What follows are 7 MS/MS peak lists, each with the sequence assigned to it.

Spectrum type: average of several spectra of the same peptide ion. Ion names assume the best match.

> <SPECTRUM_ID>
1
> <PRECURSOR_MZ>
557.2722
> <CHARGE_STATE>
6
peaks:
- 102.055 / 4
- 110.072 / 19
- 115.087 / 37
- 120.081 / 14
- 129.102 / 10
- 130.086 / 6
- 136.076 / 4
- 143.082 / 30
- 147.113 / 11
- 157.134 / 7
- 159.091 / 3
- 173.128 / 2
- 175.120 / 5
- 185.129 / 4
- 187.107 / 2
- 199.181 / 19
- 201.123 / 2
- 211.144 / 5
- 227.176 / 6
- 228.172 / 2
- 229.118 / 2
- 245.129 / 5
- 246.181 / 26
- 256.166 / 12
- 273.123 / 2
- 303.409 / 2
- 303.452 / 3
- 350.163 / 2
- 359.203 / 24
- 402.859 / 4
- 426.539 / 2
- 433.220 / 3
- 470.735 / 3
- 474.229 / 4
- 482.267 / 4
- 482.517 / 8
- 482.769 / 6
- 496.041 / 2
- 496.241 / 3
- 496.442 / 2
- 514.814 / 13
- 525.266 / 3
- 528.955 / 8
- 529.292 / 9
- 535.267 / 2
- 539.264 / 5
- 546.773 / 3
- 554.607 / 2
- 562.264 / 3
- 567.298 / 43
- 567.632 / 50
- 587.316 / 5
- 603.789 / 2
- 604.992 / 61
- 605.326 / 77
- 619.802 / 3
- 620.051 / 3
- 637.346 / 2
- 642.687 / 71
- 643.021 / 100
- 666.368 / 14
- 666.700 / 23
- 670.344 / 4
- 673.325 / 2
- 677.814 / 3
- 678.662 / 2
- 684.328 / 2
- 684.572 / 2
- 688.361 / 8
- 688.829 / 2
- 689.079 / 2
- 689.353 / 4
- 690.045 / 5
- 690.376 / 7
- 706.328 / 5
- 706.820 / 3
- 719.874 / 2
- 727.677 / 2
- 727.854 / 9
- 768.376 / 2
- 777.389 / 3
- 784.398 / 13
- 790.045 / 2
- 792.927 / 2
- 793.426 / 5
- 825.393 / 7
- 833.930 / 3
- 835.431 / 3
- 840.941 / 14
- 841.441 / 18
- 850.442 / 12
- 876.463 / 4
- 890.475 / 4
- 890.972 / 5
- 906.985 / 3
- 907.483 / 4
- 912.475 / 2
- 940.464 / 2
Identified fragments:
175.12: y1+
359.20: y3+
474.23: y4+
587.32: y5+
688.36: y6+
835.43: y7+
433.22: b3+
562.26: b4+
350.16: b5++
940.46: b7+
470.74: b7++
539.26: b8++
603.79: b9++
402.86: b9+++
426.54: b10+++
678.66: b16+++
727.68: b17+++
245.13: y2-NH3+
670.34: y6-H2O+
273.12: b4-NH3++
912.48: a7+
102.06: imm. E
110.07: imm. H
120.08: imm. F
689.35: y6+ iso1
Rank 1: RFEEHLQHEAEERLQTM[Oxidation]VSHFTIDPSR
Confidence in the match: very likely, 90%
Molecular formula: C143H220N44O47S
Share of listed intensity explained: 13%

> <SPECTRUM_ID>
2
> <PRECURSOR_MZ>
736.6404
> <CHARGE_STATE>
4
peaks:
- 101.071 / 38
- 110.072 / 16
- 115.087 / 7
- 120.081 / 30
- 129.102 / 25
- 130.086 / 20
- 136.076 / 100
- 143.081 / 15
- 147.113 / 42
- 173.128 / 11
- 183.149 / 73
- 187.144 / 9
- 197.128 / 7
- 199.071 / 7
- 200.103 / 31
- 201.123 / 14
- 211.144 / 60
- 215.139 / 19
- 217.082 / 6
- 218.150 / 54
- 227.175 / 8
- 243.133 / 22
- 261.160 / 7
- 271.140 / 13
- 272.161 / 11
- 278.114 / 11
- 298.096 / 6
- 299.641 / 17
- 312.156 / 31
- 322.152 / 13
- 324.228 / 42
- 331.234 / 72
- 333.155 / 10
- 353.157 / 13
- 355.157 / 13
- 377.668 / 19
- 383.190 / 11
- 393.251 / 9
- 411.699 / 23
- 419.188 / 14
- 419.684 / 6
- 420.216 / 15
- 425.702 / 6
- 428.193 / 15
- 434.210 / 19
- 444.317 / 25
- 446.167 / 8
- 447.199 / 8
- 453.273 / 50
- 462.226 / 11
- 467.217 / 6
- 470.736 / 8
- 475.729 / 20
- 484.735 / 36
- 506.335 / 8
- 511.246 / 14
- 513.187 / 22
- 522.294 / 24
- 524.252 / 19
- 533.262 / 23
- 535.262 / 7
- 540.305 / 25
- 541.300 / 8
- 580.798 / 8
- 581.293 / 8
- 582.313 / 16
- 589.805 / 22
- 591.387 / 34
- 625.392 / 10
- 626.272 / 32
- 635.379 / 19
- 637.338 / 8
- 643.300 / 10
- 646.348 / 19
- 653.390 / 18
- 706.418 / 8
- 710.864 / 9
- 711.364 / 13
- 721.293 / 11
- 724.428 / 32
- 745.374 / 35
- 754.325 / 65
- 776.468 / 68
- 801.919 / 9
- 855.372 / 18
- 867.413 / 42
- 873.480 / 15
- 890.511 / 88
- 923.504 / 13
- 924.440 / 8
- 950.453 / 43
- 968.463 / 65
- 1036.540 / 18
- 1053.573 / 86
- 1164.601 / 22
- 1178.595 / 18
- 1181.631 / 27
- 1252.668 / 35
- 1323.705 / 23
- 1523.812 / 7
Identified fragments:
147.11: y1+
218.15: y2+
331.23: y3+
444.32: y4+
591.39: y5+
776.47: y7+
890.51: y8+
1053.57: y9+
1181.63: y10+
1252.67: y11+
1323.71: y12+
1523.81: y14+
353.16: b3+
513.19: b4+
626.27: b5+
754.33: b6+
377.67: b6++
867.41: b7+
434.21: b7++
968.46: b8+
484.74: b8++
533.26: b9++
1178.60: b10+
589.81: b10++
646.35: b11++
710.86: b12++
129.10: y1-H2O+
130.09: y1-NH3+
201.12: y2-NH3+
873.48: y8-NH3+
1036.54: y9-NH3+
1164.60: y10-NH3+
199.07: b2-NH3+
950.45: b8-H2O+
475.73: b8-H2O++
524.25: b9-H2O++
580.80: b10-H2O++
581.29: b10-NH3++
637.34: b11-H2O++
745.37: b13-H2O++
801.92: b14-H2O++
115.09: internal-AA-CO
143.08: internal-AA
183.15: internal-PI-CO
187.14: internal-LT-CO
197.13: internal-LT-H2O
200.10: internal-AQ
211.14: internal-PI
215.14: internal-LT
217.08: internal-ES
227.18: internal-IL
243.13: internal-LE
261.16: internal-FI
271.14: internal-AAQ
272.16: internal-SLA
278.11: internal-YN
298.10: internal-HC[Carbamidomethyl]
324.23: internal-PIL
333.16: internal-GQF
447.20: internal-NGQF
453.27: internal-PILE
540.31: internal-PILES
653.39: internal-PILESL
101.07: imm. Q
110.07: imm. H
120.08: imm. F
136.08: imm. Y
541.30: internal-PILES iso1
711.36: b12++ iso1
Rank 1: SQHC[Carbamidomethyl]LQLTPILESLAAQYNGQFILAK
Confidence in the match: near certain, 99%
Molecular formula: C132H211N35O39S
Share of listed intensity explained: 82%
Organism: Escherichia coli

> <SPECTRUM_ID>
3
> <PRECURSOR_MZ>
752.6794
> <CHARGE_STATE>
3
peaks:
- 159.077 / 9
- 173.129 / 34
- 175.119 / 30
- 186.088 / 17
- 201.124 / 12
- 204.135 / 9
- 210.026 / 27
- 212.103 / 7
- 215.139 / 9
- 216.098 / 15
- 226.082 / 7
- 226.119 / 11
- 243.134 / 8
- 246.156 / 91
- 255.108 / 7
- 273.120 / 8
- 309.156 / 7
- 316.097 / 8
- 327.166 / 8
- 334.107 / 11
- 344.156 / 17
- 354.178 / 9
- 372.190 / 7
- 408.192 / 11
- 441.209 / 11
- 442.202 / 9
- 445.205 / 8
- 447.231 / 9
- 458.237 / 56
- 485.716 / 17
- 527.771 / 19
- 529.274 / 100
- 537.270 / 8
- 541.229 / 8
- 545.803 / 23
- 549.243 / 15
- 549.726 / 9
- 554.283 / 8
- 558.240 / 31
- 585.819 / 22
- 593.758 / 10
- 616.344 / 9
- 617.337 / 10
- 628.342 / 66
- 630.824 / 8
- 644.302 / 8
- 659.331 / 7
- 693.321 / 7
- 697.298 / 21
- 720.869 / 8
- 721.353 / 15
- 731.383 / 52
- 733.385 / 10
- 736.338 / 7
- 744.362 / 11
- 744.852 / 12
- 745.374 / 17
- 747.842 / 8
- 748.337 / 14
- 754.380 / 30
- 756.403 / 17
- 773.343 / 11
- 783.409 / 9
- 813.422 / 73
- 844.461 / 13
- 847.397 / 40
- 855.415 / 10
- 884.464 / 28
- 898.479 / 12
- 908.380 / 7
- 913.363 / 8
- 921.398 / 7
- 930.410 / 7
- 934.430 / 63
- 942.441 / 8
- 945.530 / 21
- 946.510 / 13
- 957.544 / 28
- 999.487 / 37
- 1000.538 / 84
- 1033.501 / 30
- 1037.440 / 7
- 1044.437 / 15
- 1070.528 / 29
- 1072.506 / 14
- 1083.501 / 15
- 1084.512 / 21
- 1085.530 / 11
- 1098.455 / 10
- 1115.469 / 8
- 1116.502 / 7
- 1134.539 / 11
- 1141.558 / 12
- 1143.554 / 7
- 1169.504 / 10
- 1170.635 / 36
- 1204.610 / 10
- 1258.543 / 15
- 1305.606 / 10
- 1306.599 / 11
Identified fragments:
175.12: y1+
246.16: y2+
458.24: y4+
529.27: y5+
628.34: y6+
756.40: y7+
813.42: y8+
884.46: y9+
999.49: y10+
1070.53: y11+
1141.56: y12+
216.10: b3+
344.16: b4+
445.21: b5+
1044.44: b11+
1115.47: b12+
441.21: y4-NH3+
913.36: b10-NH3+
1098.46: b12-NH3+
Rank 1: SGAQTNN[Deamidated]GQANAAADAGQVAPDAR
Confidence in the match: very likely, 90%
Other contenders: SGAQTN[Deamidated]NGQANAAADAGQVAPDAR, long shot, 5%
Localization is not certain.
Molecular formula: C88H142N32O38
Share of listed intensity explained: 34%
Organism: Escherichia coli

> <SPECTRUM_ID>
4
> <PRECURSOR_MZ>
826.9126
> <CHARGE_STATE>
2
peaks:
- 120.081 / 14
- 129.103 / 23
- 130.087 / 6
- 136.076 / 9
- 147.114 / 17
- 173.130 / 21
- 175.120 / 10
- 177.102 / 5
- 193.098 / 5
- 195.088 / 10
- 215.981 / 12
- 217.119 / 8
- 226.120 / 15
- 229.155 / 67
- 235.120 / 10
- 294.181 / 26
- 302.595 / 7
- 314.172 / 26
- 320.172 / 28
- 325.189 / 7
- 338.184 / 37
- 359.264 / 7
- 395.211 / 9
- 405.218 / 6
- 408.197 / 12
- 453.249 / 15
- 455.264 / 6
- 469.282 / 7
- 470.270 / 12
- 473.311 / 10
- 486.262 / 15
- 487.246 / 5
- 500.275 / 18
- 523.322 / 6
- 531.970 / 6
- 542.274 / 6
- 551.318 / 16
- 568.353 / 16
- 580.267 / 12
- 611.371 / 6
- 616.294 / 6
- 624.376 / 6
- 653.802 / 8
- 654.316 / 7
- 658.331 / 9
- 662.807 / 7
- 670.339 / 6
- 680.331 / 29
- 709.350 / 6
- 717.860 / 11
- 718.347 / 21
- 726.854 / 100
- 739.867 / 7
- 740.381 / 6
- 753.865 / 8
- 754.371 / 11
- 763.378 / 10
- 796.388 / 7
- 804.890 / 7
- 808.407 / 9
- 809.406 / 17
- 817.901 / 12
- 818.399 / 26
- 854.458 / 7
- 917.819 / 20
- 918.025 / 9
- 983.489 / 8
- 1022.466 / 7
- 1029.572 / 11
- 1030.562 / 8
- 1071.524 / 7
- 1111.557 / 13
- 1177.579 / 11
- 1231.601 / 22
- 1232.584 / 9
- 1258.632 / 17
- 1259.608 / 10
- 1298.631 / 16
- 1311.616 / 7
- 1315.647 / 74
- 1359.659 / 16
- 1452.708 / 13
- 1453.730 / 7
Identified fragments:
147.11: y1+
294.18: y2+
854.46: y6+
983.49: y7+
1111.56: y8+
1258.63: y9+
1315.65: y10+
658.33: y10++
1452.71: y11+
726.85: y11++
338.18: b3+
395.21: b4+
542.27: b5+
670.34: b6+
1231.60: b10+
616.29: b10++
1359.66: b11+
680.33: b11++
753.87: b12++
129.10: y1-H2O+
130.09: y1-NH3+
405.22: y3-NH3+
1298.63: y10-NH3+
717.86: y11-H2O++
718.35: y11-NH3++
320.17: b3-H2O+
173.13: a2+
817.90: precursor-H2O++
818.40: precursor-NH3++
195.09: internal-HG
120.08: imm. F
754.37: b12++ iso1
1232.58: b10+ iso1
1453.73: y11+ iso1
Rank 1: SIHGFQERFEQFK
Confidence in the match: near certain, 99%
Molecular formula: C76H109N21O21
Share of listed intensity explained: 55%

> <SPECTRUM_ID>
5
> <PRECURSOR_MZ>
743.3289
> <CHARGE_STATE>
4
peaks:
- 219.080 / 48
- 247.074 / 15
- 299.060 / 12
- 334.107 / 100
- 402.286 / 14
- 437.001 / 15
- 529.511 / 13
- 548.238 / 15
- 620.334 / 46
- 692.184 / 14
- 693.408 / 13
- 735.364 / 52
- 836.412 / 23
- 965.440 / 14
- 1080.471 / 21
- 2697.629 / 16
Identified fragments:
620.33: y5+
735.36: y6+
836.41: y7+
1080.47: y9+
219.08: b2+
334.11: b3+
247.07: internal-MD
Rank 1: SMDLEQEC[Carbamidomethyl]EQLREELN[Deamidated]ETN[Deamidated]SETKR
Confidence in the match: very likely, 90%
Molecular formula: C117H192N34O52S2
Share of listed intensity explained: 71%
Organism: Escherichia coli

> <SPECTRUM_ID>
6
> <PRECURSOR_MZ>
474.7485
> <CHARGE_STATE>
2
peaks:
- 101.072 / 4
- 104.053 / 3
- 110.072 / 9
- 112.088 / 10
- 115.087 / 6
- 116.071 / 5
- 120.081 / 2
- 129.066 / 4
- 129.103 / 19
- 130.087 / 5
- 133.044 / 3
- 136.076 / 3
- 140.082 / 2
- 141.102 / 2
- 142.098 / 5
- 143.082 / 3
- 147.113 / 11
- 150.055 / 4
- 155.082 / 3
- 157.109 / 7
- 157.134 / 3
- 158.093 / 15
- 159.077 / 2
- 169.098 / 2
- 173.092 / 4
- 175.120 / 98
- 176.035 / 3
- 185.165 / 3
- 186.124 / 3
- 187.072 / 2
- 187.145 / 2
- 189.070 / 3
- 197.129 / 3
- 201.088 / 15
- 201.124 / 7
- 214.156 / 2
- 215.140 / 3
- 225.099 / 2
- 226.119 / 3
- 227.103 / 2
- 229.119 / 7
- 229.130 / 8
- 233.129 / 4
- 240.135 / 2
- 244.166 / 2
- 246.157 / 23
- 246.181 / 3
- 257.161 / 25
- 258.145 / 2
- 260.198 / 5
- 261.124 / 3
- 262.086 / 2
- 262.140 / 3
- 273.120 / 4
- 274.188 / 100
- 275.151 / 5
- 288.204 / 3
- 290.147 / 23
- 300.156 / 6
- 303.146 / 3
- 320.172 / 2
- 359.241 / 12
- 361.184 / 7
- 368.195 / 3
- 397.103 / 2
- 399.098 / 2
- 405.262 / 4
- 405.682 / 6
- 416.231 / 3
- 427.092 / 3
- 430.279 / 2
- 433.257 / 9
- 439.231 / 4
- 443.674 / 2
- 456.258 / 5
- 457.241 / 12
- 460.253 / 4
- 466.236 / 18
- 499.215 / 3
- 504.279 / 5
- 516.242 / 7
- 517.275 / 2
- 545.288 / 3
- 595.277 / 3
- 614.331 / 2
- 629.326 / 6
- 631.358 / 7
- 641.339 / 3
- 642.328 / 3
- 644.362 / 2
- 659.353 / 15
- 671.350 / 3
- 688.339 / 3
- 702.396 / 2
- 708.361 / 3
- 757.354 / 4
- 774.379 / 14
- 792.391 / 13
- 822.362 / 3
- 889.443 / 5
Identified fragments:
175.12: y1+
290.15: y2+
516.24: y4+
629.33: y5+
792.39: y6+
320.17: b2+
433.26: b3+
659.35: b5+
774.38: b6+
157.11: y1-H2O+
158.09: y1-NH3+
273.12: y2-NH3+
499.22: y4-NH3+
303.15: b2-NH3+
416.23: b3-NH3+
641.34: b5-H2O+
642.33: b5-NH3+
757.35: b6-NH3+
405.26: a3+
631.36: a5+
466.24: precursor-NH3++
112.09: imm. R-NH3
136.08: imm. Y
Rank 1: RYLPEDR
Confidence in the match: near certain, 99%
Molecular formula: C41H65N13O13
Share of listed intensity explained: 38%

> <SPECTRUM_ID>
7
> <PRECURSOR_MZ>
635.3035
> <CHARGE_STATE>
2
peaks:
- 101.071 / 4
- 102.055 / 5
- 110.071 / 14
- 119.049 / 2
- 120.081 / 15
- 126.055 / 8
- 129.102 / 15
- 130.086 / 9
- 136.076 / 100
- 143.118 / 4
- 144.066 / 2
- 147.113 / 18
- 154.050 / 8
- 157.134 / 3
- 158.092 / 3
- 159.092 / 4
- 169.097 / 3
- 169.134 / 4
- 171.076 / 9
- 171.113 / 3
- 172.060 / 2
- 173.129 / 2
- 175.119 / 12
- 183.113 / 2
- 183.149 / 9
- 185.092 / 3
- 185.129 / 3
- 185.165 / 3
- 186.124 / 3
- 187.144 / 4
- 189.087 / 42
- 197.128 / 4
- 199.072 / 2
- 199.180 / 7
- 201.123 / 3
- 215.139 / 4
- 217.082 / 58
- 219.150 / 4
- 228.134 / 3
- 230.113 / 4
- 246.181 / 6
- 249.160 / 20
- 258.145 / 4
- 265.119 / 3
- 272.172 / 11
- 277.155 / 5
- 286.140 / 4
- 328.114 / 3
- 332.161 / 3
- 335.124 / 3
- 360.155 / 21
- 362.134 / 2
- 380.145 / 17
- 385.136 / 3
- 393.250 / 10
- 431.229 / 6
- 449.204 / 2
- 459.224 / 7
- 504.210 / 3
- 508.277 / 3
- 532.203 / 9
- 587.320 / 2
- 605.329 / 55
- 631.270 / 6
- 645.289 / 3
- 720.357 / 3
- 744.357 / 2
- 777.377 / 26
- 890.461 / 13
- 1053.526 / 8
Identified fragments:
147.11: y1+
246.18: y2+
393.25: y3+
508.28: y4+
605.33: y5+
720.36: y6+
777.38: y7+
890.46: y8+
1053.53: y9+
217.08: b2+
380.15: b3+
129.10: y1-H2O+
130.09: y1-NH3+
587.32: y5-H2O+
199.07: b2-H2O+
362.13: b3-H2O+
189.09: a2+
143.12: internal-LG-CO
171.11: internal-LG
249.16: internal-YL-CO
277.16: internal-YL
286.14: internal-LGD
328.11: internal-DPD
360.16: internal-PDF
385.14: internal-GDPD
449.20: internal-YLGD
459.22: internal-PDFV
102.06: imm. E
120.08: imm. F
136.08: imm. Y
Rank 1: SEYLGDPDFVK
Confidence in the match: near certain, 99%
Molecular formula: C58H84N12O20
Share of listed intensity explained: 72%
Organism: Escherichia coli

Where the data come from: Derived from Escherichia coli. The fragmentation method was HCD.